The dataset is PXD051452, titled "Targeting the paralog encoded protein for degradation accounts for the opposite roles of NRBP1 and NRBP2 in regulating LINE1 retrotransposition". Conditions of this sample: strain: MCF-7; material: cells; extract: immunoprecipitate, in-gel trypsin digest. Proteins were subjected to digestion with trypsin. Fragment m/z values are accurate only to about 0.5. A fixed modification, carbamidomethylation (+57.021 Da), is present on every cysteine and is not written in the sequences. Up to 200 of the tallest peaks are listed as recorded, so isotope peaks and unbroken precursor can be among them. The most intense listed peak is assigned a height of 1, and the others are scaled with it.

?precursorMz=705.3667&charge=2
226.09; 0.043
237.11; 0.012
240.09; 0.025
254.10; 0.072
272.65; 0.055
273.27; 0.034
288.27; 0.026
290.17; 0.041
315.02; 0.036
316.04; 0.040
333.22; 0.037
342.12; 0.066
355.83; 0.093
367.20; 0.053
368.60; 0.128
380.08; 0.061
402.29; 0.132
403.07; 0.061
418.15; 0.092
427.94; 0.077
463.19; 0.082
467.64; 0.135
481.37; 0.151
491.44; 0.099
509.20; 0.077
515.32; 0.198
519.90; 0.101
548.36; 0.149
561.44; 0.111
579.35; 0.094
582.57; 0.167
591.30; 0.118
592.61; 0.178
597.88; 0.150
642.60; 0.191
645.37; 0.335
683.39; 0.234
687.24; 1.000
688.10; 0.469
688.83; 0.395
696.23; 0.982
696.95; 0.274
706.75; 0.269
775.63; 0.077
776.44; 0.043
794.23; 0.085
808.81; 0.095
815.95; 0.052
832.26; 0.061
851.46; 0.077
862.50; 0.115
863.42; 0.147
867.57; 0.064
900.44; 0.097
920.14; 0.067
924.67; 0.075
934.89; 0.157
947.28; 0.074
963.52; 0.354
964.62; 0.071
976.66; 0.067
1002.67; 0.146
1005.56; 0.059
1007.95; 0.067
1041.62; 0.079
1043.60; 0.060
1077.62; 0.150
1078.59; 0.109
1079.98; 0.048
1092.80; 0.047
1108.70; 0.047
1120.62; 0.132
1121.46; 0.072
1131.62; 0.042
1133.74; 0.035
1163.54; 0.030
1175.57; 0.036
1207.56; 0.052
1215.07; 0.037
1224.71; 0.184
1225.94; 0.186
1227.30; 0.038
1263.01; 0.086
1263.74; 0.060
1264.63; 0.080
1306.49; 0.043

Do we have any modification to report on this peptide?
Yes. The peptide carries the following: methylation on E12.

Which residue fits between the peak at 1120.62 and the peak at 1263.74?
The separation is 143.12, consistent with glutamate (E) with methylation at residue mass 143.06.

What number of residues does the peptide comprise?
Residue count: 13.

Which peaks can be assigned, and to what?
696.23 parent-H2O++ | 963.52 y9 | 1224.71 y11 | 1077.62 y10 | 548.36 b5 | 1120.62 b11 | 862.50 y8 | 561.44 y5 | 1078.59 y10 isotope | 775.63 y7 | 1121.46 b11 isotope | 964.62 y9 isotope | 1263.74 b12 | 1207.56 y11-NH3 | 776.44 y7 isotope | 290.17 y2 | 333.22 b3 | 273.27 y2-NH3

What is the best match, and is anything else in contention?
GKFNTSDVSAIE[+14.0157]K
Confidence in the match: highly likely, 90%